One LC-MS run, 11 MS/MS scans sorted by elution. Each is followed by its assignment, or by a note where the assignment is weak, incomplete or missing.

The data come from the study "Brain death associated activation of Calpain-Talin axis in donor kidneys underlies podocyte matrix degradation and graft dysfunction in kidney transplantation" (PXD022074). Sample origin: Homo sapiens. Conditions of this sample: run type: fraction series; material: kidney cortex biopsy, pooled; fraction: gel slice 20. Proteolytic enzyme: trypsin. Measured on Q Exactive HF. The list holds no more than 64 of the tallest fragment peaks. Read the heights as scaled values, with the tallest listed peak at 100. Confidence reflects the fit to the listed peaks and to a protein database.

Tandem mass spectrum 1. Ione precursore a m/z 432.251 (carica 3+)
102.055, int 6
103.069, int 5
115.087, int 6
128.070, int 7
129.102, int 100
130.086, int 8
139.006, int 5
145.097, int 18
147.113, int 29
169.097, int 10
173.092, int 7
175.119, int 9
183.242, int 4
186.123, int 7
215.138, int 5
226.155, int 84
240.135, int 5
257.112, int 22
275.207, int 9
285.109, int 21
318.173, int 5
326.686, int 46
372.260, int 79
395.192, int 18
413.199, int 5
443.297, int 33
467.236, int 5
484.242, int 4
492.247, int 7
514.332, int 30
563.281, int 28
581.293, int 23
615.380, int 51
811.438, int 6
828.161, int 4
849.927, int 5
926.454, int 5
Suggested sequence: [Delta:H(2)C(2)]-EEKPAVTAAPKK - highly likely
Matched intensity: 83%
Protein match: Alpha-crystallin B chain (CRYAB, P02511)
Ion assignments:
y_1	147.113
y_2	275.207
y_3	372.260
y_4	443.297
y_5	514.332
y_6	615.380
b_2	285.109
b_3	413.199
b_5	581.293
y_1-H2O	129.102
y_1-NH3	130.086
b_3-H2O	395.192
b_4-H2O	492.247
b_5-H2O	563.281
a_1	128.070
a_2	257.112
int. TA-CO	145.097
int. PA	169.097
int. TA	173.092
int. KP	226.155
int. AAP	240.135
Imm-E	102.055

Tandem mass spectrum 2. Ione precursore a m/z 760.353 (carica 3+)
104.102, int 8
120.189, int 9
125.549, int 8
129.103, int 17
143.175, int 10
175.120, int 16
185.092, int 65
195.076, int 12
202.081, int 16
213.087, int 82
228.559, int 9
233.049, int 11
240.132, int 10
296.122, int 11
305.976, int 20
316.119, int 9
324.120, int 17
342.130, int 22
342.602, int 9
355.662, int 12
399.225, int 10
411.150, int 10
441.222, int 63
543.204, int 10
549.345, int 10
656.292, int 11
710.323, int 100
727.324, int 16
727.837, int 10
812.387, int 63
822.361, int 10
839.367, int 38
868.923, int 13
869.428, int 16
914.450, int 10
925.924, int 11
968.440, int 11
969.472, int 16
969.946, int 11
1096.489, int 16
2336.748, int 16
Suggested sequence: [Delta:H(2)C(2)]-EGESNLGLDLEEKEPGDHER - highly likely
Matched intensity: 74%
Protein match: Small integral membrane protein 24 (SMIM24, O75264)
Ion assignments:
y_1	175.120
y_3	441.222
y_6	710.323
y_6++	355.662
y_7	839.367
y_9	1096.489
y_12++	727.324
y_14++	812.387
y_15++	868.923
y_17++	969.472
b_2	213.087
b_3	342.130
b_5	543.204
b_6	656.292
b_2-H2O	195.076
b_3-H2O	324.120
b_4-H2O	411.150
a_2	185.092
int. SN	202.081
int. LGLD	399.225
y_15++ iso1	869.428

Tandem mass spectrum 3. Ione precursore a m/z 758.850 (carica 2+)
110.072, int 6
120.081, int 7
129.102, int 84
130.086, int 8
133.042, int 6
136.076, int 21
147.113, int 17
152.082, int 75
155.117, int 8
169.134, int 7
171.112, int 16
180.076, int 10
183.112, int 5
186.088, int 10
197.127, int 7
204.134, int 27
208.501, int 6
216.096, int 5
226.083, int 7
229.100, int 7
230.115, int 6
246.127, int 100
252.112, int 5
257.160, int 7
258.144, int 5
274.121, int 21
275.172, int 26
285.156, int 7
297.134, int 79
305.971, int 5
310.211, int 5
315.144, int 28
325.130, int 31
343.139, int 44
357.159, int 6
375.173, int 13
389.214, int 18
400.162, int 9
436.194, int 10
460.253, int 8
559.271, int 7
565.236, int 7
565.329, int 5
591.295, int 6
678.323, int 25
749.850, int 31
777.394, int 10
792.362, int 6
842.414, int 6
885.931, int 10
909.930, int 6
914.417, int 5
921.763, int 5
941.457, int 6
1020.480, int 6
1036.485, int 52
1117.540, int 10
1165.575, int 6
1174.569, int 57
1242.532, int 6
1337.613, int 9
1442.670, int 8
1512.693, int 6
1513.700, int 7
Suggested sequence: [Acetyl]-HYGPGWVSMANAGK - highly likely
Elemental formula: C68H97N19O19S
Matched intensity: 56%
Protein match: Peptidyl-prolyl cis-trans isomerase B (PPIB, P23284)
Ion assignments:
y_1	147.113
y_2	204.134
y_3	275.172
y_4	389.214
y_5	460.253
y_6	591.295
y_7	678.323
y_8	777.394
y_10	1020.480
y_11	1117.540
y_11++	559.271
y_12	1174.569
y_13	1337.613
b_1	180.076
b_2	343.139
b_3	400.162
b_11	1242.532
y_1-H2O	129.102
y_1-NH3	130.086
y_3-H2O	257.160
y_3-NH3	258.144
b_2-H2O	325.130
a_1	152.082
a_2	315.144
prec-H2O++	749.850
int. AN	186.088
Imm-H	110.072
Imm-Y	136.076

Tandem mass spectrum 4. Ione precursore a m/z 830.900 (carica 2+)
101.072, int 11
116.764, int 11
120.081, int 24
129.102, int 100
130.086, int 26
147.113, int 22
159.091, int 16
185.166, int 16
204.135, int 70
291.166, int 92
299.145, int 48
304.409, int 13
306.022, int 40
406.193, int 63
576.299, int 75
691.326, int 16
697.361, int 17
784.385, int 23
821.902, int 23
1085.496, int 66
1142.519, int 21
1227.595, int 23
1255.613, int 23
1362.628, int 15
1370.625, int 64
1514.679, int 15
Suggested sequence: [Formyl]-NRPTSISWDGLDSGK - more likely than not
Ion assignments:
y_1	147.113
y_2	204.135
y_3	291.166
y_4	406.193
y_6	576.299
y_7	691.326
y_13	1362.628
b_2	299.145
b_6	697.361
b_7	784.385
b_9	1085.496
b_10	1142.519
b_11	1255.613
b_12	1370.625
b_14	1514.679
y_1-H2O	129.102
y_1-NH3	130.086
prec-H2O++	821.902
Imm-W	159.091

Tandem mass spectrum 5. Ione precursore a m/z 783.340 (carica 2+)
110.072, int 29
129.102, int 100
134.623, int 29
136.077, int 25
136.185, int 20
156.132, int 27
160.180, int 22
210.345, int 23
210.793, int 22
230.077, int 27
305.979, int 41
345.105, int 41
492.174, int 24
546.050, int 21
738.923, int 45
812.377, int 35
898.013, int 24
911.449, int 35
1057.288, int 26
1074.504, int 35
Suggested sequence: NN[Deamidated]DFYVTGESYAGK - about even; alternatively N[Deamidated]NDFYVTGESYAGK - about even
Protein match: Probable serine carboxypeptidase CPVL (CPVL, Q9H3G5)
Ion assignments for the first candidate:
y_8	812.377
y_9	911.449
y_10	1074.504
b_2	230.077
b_3	345.105
b_4	492.174
y_1-H2O	129.102
Imm-Y	136.077

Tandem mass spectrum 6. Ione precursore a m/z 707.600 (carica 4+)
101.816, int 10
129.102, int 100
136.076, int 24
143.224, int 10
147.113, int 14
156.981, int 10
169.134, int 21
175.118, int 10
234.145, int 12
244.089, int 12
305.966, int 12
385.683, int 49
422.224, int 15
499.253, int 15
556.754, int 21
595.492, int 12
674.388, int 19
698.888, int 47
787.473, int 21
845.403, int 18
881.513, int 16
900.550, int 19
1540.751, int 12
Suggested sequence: RVDFHDVQDYADNIKAQLFETSSK via the M+1 peak - highly likely
Elemental formula: C124H188N34O42
Matched intensity: 47%
Protein match: Ras-related protein Rab-24 (RAB24, Q969Q5)
Ion assignments:
y_1	147.113
y_2	234.145
y_4	422.224
b_6++	385.683
b_9++	556.754
y_1-H2O	129.102
Imm-Y	136.076

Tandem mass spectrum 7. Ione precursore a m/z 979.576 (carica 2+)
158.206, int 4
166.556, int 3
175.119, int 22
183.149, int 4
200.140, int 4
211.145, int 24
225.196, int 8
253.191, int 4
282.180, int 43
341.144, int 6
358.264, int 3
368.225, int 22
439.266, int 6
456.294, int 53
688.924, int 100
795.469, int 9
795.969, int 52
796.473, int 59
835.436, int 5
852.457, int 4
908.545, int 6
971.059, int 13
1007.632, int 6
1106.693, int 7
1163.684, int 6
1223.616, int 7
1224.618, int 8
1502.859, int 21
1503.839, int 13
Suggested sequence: [Delta:H(2)C(2)]-LLDVDNRVVLPIEAPIR - highly likely
Matched intensity: 87%
Protein match: Cytochrome c oxidase subunit 2 (MT-CO2, P00403)
Ion assignments:
y_1	175.119
y_4	456.294
y_7	795.469
y_8	908.545
y_9	1007.632
y_10	1106.693
y_12++	688.924
y_14++	795.969
b_2	253.191
b_7	852.457
b_10	1163.684
b_13	1502.859
y_4-NH3	439.266
b_7-NH3	835.436
a_2	225.196
prec-NH3++	971.059
int. LP-CO	183.149
int. LP	211.145
int. API	282.180
y_14++ iso1	796.473

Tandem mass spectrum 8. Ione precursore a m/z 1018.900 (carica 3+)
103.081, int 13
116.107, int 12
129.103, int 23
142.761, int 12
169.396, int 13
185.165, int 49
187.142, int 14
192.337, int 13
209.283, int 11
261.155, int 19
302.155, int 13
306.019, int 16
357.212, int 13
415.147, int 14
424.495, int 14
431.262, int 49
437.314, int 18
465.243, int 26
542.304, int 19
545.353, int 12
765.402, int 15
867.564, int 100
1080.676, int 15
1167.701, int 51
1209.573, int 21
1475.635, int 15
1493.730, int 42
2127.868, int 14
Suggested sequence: LVESKVELNALMTDETISNVPILILGNK via the M+1 peak - about even
Ion assignments:
y_2	261.155
y_4	431.262
y_8	867.564
y_10	1080.676
y_11	1167.701
b_10++	542.304
y_1-H2O	129.103
a_2	185.165
int. KVE	357.212
int. PILI	437.314

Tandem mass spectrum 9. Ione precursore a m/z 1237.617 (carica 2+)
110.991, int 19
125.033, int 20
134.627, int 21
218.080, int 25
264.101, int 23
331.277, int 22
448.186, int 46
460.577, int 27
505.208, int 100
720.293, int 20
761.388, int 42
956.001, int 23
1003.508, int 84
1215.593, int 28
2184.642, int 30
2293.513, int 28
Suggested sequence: RFQTIDIEPDIEALLSQGPSC[Propionamide]A - about even
Ion assignments:
y_2	264.101
y_4	448.186
y_5	505.208
y_7	720.293
b_6	761.388
b_8	1003.508
b_10	1215.593

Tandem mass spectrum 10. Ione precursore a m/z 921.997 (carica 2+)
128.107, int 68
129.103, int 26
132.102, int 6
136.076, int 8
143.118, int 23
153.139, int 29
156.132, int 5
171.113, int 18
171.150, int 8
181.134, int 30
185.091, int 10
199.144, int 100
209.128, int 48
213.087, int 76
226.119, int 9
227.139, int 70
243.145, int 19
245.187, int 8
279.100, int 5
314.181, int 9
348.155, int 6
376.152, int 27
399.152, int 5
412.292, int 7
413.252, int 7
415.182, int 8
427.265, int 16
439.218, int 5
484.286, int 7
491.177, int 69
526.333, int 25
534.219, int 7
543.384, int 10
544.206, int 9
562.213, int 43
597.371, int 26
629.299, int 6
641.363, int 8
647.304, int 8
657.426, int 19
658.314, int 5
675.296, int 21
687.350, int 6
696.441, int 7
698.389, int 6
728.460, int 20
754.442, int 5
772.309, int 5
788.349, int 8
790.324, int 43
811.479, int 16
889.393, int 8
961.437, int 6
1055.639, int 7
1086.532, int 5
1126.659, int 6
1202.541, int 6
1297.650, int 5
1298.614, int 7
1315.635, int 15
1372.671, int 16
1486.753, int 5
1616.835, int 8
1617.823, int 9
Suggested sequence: [Acetyl]-LAPDYDALDVANKIGII - highly likely
Elemental formula: C84H135N19O27
Matched intensity: 52%
Protein match: Large ribosomal subunit protein uL23 (RPL23A, P62750)
Ion assignments:
y_1	132.102
y_2	245.187
y_5	543.384
y_6	657.426
y_7	728.460
y_10	1055.639
y_15	1616.835
b_2	227.139
b_4	439.218
b_7	788.349
b_2-H2O	209.128
a_1	128.107
a_2	199.144
int. ANK	314.181
int. PDY	376.152
int. KIGI	412.292
int. VANK	413.252
int. DALD	415.182
int. ANKI	427.265
int. PDYD	491.177
int. PDYDA	562.213
int. PDYDAL	675.296
Imm-Y	136.076

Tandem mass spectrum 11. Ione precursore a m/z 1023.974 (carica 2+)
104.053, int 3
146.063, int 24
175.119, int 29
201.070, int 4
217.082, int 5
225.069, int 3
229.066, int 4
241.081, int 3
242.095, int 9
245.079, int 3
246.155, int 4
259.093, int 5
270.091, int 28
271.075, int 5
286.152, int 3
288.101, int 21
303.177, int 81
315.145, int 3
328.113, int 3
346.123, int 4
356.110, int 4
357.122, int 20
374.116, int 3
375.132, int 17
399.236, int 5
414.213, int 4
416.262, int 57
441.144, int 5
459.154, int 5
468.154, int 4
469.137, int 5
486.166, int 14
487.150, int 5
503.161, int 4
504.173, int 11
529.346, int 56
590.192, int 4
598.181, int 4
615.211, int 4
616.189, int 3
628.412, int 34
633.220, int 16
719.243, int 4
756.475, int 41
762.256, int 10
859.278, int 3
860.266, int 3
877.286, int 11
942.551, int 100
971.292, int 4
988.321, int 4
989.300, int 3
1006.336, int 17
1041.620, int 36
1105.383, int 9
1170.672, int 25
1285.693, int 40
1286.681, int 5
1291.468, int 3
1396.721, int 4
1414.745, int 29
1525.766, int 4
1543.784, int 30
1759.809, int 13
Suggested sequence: [Acetyl]-MNSEEEDEVWQVIIGAR - about even
Ion assignments:
y_1	175.119
y_2	246.155
y_3	303.177
y_4	416.262
y_5	529.346
y_6	628.412
y_7	756.475
y_8	942.551
y_9	1041.620
y_10	1170.672
y_11	1285.693
y_12	1414.745
y_13	1543.784
b_2	288.101
b_3	375.132
b_4	504.173
b_5	633.220
b_6	762.256
b_7	877.286
b_8	1006.336
b_9	1105.383
b_10	1291.468
y_3-NH3	286.152
y_4-NH3	399.236
y_12-H2O	1396.721
y_13-H2O	1525.766
b_2-H2O	270.091
b_2-NH3	271.075
b_3-H2O	357.122
b_4-H2O	486.166
b_4-NH3	487.150
b_5-H2O	615.211
b_5-NH3	616.189
b_7-H2O	859.278
b_7-NH3	860.266
b_8-H2O	988.321
b_8-NH3	989.300
a_1	146.063
int. SE	217.082
int. EE-H2O	241.081
int. ED	245.079
int. EE	259.093
int. WQ	315.145
int. SEE-H2O	328.113
int. SEE	346.123
int. VWQ	414.213
int. EEED	503.161
Imm-M	104.053